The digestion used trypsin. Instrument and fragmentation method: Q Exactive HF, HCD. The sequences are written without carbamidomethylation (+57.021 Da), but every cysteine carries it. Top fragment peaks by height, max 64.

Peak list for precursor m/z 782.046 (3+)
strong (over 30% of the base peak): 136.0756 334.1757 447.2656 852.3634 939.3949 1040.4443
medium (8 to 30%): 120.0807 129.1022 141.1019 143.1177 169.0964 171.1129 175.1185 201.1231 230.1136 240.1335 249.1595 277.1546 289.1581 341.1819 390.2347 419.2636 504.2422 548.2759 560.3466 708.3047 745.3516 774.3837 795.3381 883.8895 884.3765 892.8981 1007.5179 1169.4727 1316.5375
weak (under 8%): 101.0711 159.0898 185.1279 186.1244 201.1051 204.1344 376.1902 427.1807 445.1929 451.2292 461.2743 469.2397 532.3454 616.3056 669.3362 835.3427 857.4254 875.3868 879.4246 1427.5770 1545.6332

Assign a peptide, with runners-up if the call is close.
- AVYLLPAATQFETSGSCTASNR	99%

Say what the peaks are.
* 175.1185 = y1
* 289.1581 = y2
* 376.1902 = y3
* 548.2759 = y5
* 708.3047 = y6
* 795.3381 = y7
* 852.3634 = y8
* 939.3949 = y9
* 1040.4443 = y10
* 1169.4727 = y11
* 1316.5375 = y12
* 1545.6332 = y14
* 892.8981 = y17^2
* 171.1129 = b2
* 334.1757 = b3
* 447.2656 = b4
* 560.3466 = b5
* 835.3427 = y8-NH3
* 1427.5770 = y13-NH3
* 883.8895 = y17-H2O^2
* 884.3765 = y17-NH3^2
* 143.1177 = a2
* 419.2636 = a4
* 532.3454 = a5
* 141.1019 = internal-PA-CO
* 169.0964 = internal-PA
* 230.1136 = internal-TQ
* 240.1335 = internal-PAA
* 249.1595 = internal-YL-CO
* 277.1546 = internal-YL
* 341.1819 = internal-PAAT
* 390.2347 = internal-YLL
* 469.2397 = internal-PAATQ
* 616.3056 = internal-PAATQF
* 101.0711 = imm. Q
* 120.0807 = imm. F
* 136.0756 = imm. Y
Looks chimeric with: DLDTLKDFIGENGK/2 at m/z 782.90, with y2 204.1344, b4 445.1929, y5 504.2422, y8 879.4246, y9 1007.5179